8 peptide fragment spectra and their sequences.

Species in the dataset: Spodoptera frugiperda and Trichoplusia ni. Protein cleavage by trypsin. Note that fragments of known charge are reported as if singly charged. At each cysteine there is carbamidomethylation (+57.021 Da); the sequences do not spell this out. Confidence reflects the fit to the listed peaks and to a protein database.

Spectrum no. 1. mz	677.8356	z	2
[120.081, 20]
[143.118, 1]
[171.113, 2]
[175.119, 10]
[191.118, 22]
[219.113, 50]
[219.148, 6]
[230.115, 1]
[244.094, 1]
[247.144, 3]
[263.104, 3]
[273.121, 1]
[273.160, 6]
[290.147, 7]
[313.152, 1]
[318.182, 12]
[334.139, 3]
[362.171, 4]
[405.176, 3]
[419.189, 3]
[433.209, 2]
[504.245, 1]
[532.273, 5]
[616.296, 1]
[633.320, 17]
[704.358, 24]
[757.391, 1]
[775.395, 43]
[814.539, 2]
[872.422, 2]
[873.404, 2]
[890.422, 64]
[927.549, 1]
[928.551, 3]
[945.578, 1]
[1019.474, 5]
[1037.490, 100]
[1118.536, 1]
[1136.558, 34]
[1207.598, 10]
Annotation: 175.119 -> y1 +R, 290.147 -> y2 +D, 419.189 -> y3 +E, 532.273 -> y4 +L, 633.320 -> y5 +T, 704.358 -> y6 +A, 775.395 -> y7 +A, 890.422 -> y8 +D, 1037.490 -> y9 +F, 1136.558 -> y10 +V, 1207.598 -> y11 +A, 219.113 -> b2 +FA, 318.182 -> b3 +V, 273.121 -> y2-NH3, 616.296 -> y5-NH3, 757.391 -> y7-H2O, 1019.474 -> y9-H2O, 191.118 -> a2, 143.118 -> AV-CO internal, 171.113 -> AV internal, 219.148 -> VF-CO internal, 247.144 -> VF internal, 263.104 -> FD internal, 334.139 -> FDA internal, 362.171 -> VFD internal, 405.176 -> FDAA internal, 433.209 -> AVFD internal, 120.081 -> immonium F
ID: FAVFDAATLEDR
Chance of being right: 0.99

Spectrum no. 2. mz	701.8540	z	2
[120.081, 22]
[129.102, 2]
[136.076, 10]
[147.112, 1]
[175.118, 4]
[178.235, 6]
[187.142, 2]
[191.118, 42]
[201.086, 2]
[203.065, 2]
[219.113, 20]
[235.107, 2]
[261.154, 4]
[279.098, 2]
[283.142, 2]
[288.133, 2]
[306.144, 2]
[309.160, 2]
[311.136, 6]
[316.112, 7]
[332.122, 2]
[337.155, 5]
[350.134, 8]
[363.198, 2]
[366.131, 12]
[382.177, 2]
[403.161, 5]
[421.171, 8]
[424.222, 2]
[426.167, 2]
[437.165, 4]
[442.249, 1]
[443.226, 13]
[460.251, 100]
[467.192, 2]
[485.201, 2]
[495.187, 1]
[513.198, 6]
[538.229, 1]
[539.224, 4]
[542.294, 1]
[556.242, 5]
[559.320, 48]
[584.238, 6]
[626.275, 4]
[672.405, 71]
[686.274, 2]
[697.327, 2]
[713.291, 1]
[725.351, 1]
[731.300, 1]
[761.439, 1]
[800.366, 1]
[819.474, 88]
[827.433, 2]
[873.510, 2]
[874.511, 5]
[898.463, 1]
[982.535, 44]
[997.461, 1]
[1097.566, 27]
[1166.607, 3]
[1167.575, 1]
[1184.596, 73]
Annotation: 175.118 -> y1 +R, 363.198 -> y3 +TS, 460.251 -> y4 +P, 559.320 -> y5 +V, 672.405 -> y6 +L, 819.474 -> y7 +F, 982.535 -> y8 +Y, 1097.566 -> y9 +D, 1184.596 -> y10 +S, 219.113 -> b2 +AF, 306.144 -> b3 +S, 421.171 -> b4 +D, 584.238 -> b5 +Y, 731.300 -> b6 +F, 443.226 -> y4-NH3, 542.294 -> y5-NH3, 1167.575 -> y10-NH3, 288.133 -> b3-H2O, 403.161 -> b4-H2O, 713.291 -> b6-H2O, 191.118 -> a2, 556.242 -> a5, 203.065 -> SD internal, 235.107 -> FS internal, 279.098 -> DY internal, 283.142 -> YF-CO internal, 311.136 -> YF internal, 332.122 -> FSD-H2O internal, 350.134 -> FSD internal, 366.131 -> SDY internal, 424.222 -> YFL internal, 426.167 -> DYF internal, 513.198 -> FSDY internal, 120.081 -> immonium F, 136.076 -> immonium Y
ID: AFSDYFLVPTSR
Chance of being right: 0.99
Species: Trichoplusia ni

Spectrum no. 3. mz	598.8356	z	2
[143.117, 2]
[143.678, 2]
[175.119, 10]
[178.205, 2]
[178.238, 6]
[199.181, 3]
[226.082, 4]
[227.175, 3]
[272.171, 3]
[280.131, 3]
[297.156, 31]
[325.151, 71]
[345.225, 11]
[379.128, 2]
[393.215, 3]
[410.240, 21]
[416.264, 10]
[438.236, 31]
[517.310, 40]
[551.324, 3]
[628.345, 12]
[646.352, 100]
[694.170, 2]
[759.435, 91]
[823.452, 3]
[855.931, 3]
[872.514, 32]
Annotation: 175.119 -> y1 +R, 345.225 -> y3 +GL, 416.264 -> y4 +A, 517.310 -> y5 +T, 646.352 -> y6 +E, 759.435 -> y7 +L, 872.514 -> y8 +L, 226.082 -> b2 +[-17.0265]-QN, 325.151 -> b3 +V, 438.236 -> b4 +L, 551.324 -> b5 +L, 628.345 -> y6-H2O, 297.156 -> a3, 410.240 -> a4, 199.181 -> LL-CO internal, 227.175 -> LL internal
ID: [-17.0265]-QNVLLETAGLR
Chance of being right: 0.99
Species: Trichoplusia ni

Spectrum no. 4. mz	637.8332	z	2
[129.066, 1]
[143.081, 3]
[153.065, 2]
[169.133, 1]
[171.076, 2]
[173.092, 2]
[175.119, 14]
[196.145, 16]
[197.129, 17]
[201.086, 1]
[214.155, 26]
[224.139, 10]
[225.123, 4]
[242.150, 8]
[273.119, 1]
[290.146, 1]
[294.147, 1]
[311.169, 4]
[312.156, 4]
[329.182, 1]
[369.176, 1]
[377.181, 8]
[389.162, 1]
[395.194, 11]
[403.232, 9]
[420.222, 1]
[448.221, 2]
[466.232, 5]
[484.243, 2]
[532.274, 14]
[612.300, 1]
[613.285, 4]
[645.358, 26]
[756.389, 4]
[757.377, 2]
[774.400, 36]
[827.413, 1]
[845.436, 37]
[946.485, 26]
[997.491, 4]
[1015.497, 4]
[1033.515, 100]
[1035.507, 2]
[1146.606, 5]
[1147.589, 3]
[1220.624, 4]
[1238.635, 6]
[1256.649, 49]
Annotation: 175.119 -> y1 +R, 290.146 -> y2 +D, 403.232 -> y3 +L, 532.274 -> y4 +E, 645.358 -> y5 +L, 774.400 -> y6 +E, 845.436 -> y7 +A, 946.485 -> y8 +T, 1033.515 -> y9 +S, 1146.606 -> y10 +L, 242.150 -> b2 +QL, 329.182 -> b3 +S, 273.119 -> y2-NH3, 756.389 -> y6-H2O, 757.377 -> y6-NH3, 224.139 -> b2-H2O, 225.123 -> b2-NH3, 311.169 -> b3-H2O, 312.156 -> b3-NH3, 484.243 -> b5-NH3, 612.300 -> b6-H2O, 613.285 -> b6-NH3, 214.155 -> a2, 173.092 -> TA internal, 201.086 -> AE internal
ID: QLSTAELELDR
Chance of being right: 0.99

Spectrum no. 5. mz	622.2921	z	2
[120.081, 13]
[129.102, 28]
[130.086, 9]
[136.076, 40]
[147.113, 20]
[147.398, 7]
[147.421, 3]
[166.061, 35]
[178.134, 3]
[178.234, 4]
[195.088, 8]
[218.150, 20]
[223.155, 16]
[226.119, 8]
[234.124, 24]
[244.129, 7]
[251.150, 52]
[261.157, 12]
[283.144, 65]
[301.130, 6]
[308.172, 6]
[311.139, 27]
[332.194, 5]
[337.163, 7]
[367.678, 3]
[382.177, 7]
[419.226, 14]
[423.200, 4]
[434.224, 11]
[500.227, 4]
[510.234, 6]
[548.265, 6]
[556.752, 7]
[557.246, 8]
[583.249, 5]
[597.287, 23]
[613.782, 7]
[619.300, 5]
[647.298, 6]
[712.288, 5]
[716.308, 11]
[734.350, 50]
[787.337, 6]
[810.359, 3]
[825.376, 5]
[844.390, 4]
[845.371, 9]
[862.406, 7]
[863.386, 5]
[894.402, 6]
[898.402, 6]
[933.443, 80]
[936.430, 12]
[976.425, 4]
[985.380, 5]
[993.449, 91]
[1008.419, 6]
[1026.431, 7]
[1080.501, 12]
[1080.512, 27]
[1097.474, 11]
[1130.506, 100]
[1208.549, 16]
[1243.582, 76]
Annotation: 147.113 -> y1 +K, 218.150 -> y2 +A, 434.224 -> y4 +SE, 597.287 -> y5 +Y, 734.350 -> y6 +H, 367.678 -> y6 2+, 862.406 -> y7 +Q, 933.443 -> y8 +A, 1080.512 -> y9 +F, 311.139 -> b2 +YF, 382.177 -> b3 +A, 510.234 -> b4 +Q, 647.298 -> b5 +H, 810.359 -> b6 +Y, 1026.431 -> b8 +SE, 1097.474 -> b9 +A, 129.102 -> y1-H2O, 130.086 -> y1-NH3, 844.390 -> y7-H2O, 845.371 -> y7-NH3, 1008.419 -> b8-H2O, 283.144 -> a2, 619.300 -> a5, 613.782 -> parent-NH3 2+, 1243.582 -> parent, 301.130 -> HY internal, 337.163 -> AQH internal, 500.227 -> AQHY internal, 120.081 -> immonium F, 136.076 -> immonium Y
ID: YFAQHYSEAK
Chance of being right: 0.99
Species: Trichoplusia ni

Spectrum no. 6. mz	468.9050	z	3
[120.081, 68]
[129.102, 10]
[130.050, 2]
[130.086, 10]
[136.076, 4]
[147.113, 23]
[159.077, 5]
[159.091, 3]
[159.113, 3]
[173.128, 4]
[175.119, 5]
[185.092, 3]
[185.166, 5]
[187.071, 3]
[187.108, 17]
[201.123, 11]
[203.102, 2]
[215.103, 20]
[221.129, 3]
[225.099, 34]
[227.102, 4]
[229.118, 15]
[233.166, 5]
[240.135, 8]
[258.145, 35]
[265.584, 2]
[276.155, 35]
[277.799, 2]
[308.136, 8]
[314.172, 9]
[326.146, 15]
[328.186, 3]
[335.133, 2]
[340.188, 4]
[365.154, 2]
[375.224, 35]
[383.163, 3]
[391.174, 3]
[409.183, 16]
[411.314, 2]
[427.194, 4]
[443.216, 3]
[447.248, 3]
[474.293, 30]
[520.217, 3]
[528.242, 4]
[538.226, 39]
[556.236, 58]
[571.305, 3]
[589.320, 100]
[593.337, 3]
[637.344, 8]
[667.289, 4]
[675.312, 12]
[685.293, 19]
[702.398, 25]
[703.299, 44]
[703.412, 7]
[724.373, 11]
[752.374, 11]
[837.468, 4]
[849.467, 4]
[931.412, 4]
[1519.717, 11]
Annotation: 147.113 -> y1 +K, 276.155 -> y2 +E, 375.224 -> y3 +V, 474.293 -> y4 +V, 589.320 -> y5 +D, 702.398 -> y6 +L, 849.467 -> y7 +F, 225.099 -> b2 +SH, 326.146 -> b3 +T, 427.194 -> b4 +T, 556.236 -> b5 +E, 703.299 -> b6 +F, 931.412 -> b8 +LD, 129.102 -> y1-H2O, 130.086 -> y1-NH3, 258.145 -> y2-H2O, 571.305 -> y5-H2O, 308.136 -> b3-H2O, 409.183 -> b4-H2O, 538.226 -> b5-H2O, 685.293 -> b6-H2O, 528.242 -> a5, 675.312 -> a6, 185.092 -> TT-H2O internal, 187.108 -> DV-CO internal, 201.123 -> LD-CO internal, 203.102 -> TT internal, 215.103 -> DV internal, 229.118 -> LD internal, 314.172 -> DVV internal, 328.186 -> LDV internal, 443.216 -> DVVE internal, 120.081 -> immonium F
ID: SHTTEFLDVVEK
Chance of being right: 0.99
Species: Trichoplusia ni

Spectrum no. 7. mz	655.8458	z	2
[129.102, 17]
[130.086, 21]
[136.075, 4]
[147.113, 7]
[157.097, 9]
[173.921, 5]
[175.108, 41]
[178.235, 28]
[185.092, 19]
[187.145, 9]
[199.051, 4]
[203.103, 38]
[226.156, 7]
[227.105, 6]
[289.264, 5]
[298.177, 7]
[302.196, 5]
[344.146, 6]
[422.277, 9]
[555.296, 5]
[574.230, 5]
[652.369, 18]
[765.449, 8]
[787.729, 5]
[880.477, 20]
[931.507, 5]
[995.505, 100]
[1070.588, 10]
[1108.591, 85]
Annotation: 147.113 -> y1 +K, 422.277 -> y3 +FK, 652.369 -> y5 +TE, 765.449 -> y6 +L, 880.477 -> y7 +D, 995.505 -> y8 +D, 1108.591 -> y9 +L, 203.103 -> b2 +TT, 129.102 -> y1-H2O, 130.086 -> y1-NH3, 185.092 -> b2-H2O, 298.177 -> b3-H2O, 175.108 -> a2, 344.146 -> LDD internal
ID: TTLDDLTEFKK
Chance of being right: 0.99
Species: Trichoplusia ni

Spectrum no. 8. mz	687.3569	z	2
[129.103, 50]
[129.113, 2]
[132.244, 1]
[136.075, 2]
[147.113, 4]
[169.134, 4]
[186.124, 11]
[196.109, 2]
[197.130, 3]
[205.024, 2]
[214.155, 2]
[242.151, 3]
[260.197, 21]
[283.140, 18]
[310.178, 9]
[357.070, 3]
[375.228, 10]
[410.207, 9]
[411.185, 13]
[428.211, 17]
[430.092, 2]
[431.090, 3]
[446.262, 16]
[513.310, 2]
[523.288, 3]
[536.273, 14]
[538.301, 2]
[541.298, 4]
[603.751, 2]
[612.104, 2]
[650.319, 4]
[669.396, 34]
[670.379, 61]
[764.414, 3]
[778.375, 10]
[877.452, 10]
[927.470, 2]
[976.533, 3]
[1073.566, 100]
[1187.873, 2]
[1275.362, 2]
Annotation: 147.113 -> y1 +K, 310.178 -> y2 +Y, 536.273 -> y4 +PE, 650.319 -> y5 +N, 778.375 -> y6 +Q, 877.452 -> y7 +V, 1073.566 -> y9 +PV, 129.103 -> y1-H2O, 283.140 -> b3-H2O, 538.301 -> PVVQN internal, 136.075 -> immonium Y
ID: DGKPVVQNPEYK
Chance of being right: 0.99
Species: Trichoplusia ni